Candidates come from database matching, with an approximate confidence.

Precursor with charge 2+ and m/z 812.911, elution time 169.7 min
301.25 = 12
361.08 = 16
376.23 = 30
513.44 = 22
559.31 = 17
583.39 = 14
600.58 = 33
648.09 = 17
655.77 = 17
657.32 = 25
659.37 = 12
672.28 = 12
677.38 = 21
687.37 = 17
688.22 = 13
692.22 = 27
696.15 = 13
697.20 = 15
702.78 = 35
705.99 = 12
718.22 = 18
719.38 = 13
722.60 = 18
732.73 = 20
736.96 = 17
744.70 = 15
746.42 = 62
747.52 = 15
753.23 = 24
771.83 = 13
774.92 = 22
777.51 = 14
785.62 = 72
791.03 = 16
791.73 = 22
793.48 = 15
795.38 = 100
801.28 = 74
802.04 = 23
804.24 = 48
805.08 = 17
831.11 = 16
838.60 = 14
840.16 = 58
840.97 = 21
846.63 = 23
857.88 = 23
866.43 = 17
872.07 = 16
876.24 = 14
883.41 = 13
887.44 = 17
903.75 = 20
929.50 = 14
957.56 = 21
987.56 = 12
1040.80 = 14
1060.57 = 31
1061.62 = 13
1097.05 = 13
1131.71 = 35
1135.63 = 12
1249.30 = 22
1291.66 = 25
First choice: (tmt)-LSELISGMAC(cam)LSD (secure)
Modified residues: a TMT 6/10/11-plex tag on the N-terminus and carbamidomethylation on C10 | Elemental formula: C65[13C]4H118N15[15N]O24S2 | Theoretical neutral mass: 1623.8051 Da | Cleavages seen: 8 of 12 | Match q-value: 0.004 | Species: Paratrimastix pyriformis | Neutral mass: 1623.807 Da
Assignments:
301.25 = 12 <n/a>
361.08 = 16 <n/a>
376.23 = 30 <n/a>
513.44 = 22 <n/a>
559.31 = 17 <b3>
583.39 = 14 <n/a>
600.58 = 33 <n/a>
648.09 = 17 <n/a>
655.77 = 17 <n/a>
657.32 = 25 <n/a>
659.37 = 12 <n/a>
672.28 = 12 <b4>
677.38 = 21 <n/a>
687.37 = 17 <n/a>
688.22 = 13 <n/a>
692.22 = 27 <n/a>
696.15 = 13 <y6>
697.20 = 15 <n/a>
702.78 = 35 <n/a>
705.99 = 12 <n/a>
718.22 = 18 <n/a>
719.38 = 13 <n/a>
722.60 = 18 <n/a>
732.73 = 20 <n/a>
736.96 = 17 <n/a>
744.70 = 15 <n/a>
746.42 = 62 <n/a>
747.52 = 15 <n/a>
753.23 = 24 <y7>
771.83 = 13 <n/a>
774.92 = 22 <n/a>
777.51 = 14 <n/a>
785.62 = 72 <b5>
791.03 = 16 <n/a>
791.73 = 22 <n/a>
793.48 = 15 <n/a>
795.38 = 100 <n/a>
801.28 = 74 <n/a>
802.04 = 23 <n/a>
804.24 = 48 <prec-H2O²⁺>
805.08 = 17 <n/a>
831.11 = 16 <n/a>
838.60 = 14 <n/a>
840.16 = 58 <y8>
840.97 = 21 <y8 iso1>
846.63 = 23 <n/a>
857.88 = 23 <n/a>
866.43 = 17 <n/a>
872.07 = 16 <n/a>
876.24 = 14 <n/a>
883.41 = 13 <n/a>
887.44 = 17 <n/a>
903.75 = 20 <n/a>
929.50 = 14 <b7>
957.56 = 21 <n/a>
987.56 = 12 <n/a>
1040.80 = 14 <n/a>
1060.57 = 31 <b8>
1061.62 = 13 <b8 iso1>
1097.05 = 13 <n/a>
1131.71 = 35 <b9>
1135.63 = 12 <n/a>
1249.30 = 22 <n/a>
1291.66 = 25 <b10>

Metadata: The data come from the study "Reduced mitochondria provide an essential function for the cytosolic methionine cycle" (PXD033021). The sample derives from Paratrimastix pyriformis. The study maps the subcellular proteome of the free-living anaerobic flagellate Paratrimastix pyriformis, which has reduced mitochondria, using LOPIT. Differential centrifugation fractions were TMT-labelled, pooled into one multiplex and split into high-pH reversed-phase fractions, to assign proteins to organelles including those of one-carbon folate metabolism. Sample conditions: material: cells; tmt channels: differential centrifugation subcellular fractions (LOPIT). Proteins were digested with trypsin. How were the spectra acquired? On Orbitrap Fusion, using CID. Fragment masses are of low resolution, good to about 0.5 m/z.